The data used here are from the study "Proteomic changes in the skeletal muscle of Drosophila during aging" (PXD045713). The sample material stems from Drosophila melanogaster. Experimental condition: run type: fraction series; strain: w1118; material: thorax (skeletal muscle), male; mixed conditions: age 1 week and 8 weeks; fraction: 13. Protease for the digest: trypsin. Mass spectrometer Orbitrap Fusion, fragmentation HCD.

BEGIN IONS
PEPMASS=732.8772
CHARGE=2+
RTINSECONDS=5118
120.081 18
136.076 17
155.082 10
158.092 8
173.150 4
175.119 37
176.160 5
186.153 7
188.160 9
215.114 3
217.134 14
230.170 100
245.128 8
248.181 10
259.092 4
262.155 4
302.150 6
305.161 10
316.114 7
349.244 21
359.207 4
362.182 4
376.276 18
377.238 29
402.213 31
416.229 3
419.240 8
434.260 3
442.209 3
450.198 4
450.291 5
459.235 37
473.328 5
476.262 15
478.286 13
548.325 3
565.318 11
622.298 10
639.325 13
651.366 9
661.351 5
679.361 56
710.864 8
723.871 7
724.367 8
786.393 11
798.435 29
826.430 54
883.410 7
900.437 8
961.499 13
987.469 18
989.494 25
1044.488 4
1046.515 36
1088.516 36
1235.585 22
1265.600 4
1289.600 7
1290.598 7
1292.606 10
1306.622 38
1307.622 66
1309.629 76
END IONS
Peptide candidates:
1. [TMT6plex]-FTSNFYGPFR	0.99
Mods: a TMT 6/10/11-plex tag on the N-terminus
Formula: C68[13C]4H98N15[15N]O17
Theoretical neutral mass: 1463.7400 Da
Precursor mass error: -0.1 ppm
Explained intensity: 69%
Bond coverage: 8 of 9
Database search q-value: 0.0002
Precursor neutral mass: 1463.740 Da
Residues the ladder does not order: P8-F9
Annotated peaks:
- 120.081: imm(F)
- 136.076: imm(Y)
- 155.082: internal GP
- 158.092: y1-NH3
- 175.119: y1
- 217.134: internal PF-CO
- 230.170: cleaved tag
- 245.128: internal PF
- 302.150: internal GPF
- 305.161: y2-NH3
- 349.244: a1
- 377.238: b1
- 402.213: y3-NH3
- 419.240: y3
- 442.209: y7-NH3++
- 450.198: internal TSNF
- 450.291: a2
- 459.235: y4-NH3
- 476.262: y4
- 478.286: b2
- 565.318: b3
- 622.298: y5-NH3
- 639.325: y5
- 651.366: a4
- 661.351: b4-H2O
- 679.361: b4
- 723.871: parent-H2O++
- 724.367: parent-NH3++
- 786.393: y6
- 798.435: a5
- 826.430: b5
- 883.410: y7-NH3
- 900.437: y7
- 961.499: a6
- 987.469: y8
- 989.494: b6
- 1046.515: b7
- 1088.516: y9